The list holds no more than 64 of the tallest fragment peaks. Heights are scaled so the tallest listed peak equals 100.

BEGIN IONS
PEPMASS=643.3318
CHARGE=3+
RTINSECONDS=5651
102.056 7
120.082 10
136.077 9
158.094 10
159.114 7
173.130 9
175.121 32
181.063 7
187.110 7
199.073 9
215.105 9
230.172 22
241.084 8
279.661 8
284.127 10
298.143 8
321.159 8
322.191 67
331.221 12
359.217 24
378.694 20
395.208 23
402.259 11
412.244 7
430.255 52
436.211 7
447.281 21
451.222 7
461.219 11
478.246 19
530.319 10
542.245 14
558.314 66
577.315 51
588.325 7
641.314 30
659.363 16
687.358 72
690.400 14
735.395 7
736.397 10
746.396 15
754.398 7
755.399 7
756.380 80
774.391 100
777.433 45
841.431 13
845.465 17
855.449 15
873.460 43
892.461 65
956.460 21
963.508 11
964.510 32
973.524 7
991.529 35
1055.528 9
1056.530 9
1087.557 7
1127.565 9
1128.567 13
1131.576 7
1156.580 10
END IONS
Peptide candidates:
1) [+229.1629]-EAQESVVDSIVM[+15.9949]GYR - 99%
PTMs: a TMT 6/10/11-plex tag on the N-terminus and oxidation on M12; Formula: C79[13C]4H135N20[15N]O29S; Theoretical neutral mass: 1926.9560 Da; Cleavages seen: 13 of 14; Precursor neutral mass: 1926.974 Da; Stretches of unproven order: G13-Y14
Peak identities:
y1	175.12
y3	395.21
y4	542.25
y5	641.31
y5 2+	321.16
y6	754.40
y7	841.43
y8	956.46
y9	1055.53
b1	359.22
b2	430.26
b3	558.31
b4	687.36
b5	774.39
b6	873.46
b8	1087.56
y1-NH3	158.09
y4-CH4SO	478.25
y5-CH4SO	577.32
y6-CH4SO	690.40
y7-CH4SO	777.43
y8-CH4SO	892.46
y9-CH4SO	991.53
b2-H2O	412.24
b5-H2O	756.38
b6-H2O	855.45
b9-H2O	1156.58
a1	331.22
a2	402.26
a3	530.32
a4	659.36
a5	746.40
a6	845.47
SV-CO internal	159.11
SV internal	187.11
VD internal	215.11
imm E	102.06
imm Y	136.08
cleaved tag	230.17
y9 isotope	1056.53

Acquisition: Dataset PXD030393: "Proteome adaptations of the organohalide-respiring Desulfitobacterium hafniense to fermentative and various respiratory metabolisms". Sample from Desulfitobacterium hafniense DCB-2. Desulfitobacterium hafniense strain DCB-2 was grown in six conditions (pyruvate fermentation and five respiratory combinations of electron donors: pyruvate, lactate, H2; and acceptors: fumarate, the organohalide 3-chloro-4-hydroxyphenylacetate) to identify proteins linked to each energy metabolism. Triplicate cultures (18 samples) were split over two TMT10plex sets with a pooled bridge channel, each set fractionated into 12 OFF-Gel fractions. Experimental condition: strain: DCB-2; material: cells; extract: OFF-Gel peptide fraction; fraction: 01. Digest: trypsin. Instrument = Orbitrap Fusion Lumos; fragmentation = HCD.